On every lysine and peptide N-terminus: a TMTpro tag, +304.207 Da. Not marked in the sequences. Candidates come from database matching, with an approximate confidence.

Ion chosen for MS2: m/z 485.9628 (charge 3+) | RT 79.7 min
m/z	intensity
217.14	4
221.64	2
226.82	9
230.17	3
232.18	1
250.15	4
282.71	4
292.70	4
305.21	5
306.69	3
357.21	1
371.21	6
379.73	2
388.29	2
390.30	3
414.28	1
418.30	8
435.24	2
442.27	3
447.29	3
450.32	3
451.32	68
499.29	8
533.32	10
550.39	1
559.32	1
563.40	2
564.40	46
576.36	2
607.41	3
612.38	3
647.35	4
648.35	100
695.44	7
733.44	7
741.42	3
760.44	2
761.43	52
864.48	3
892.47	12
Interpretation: IDDLMLK
Posterior probability: 98%
Modified residues: only the fixed ones; Calculated mass: 1454.8664 Da; Share of listed intensity explained: 80%; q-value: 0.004; Precursor neutral mass: 1454.867 Da
Assignments:
- 451.32: y1
- 564.40: y2
- 282.71: y2^2
- 695.44: y3
- 418.30: b1
- 533.32: b2
- 648.35: b3
- 761.43: b4
- 892.47: b5
- 390.30: a1
- 733.44: a4
- 864.48: a5
- 305.21: tag ion

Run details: enzyme=trypsin. Instrument of acquisition: Orbitrap Fusion Lumos.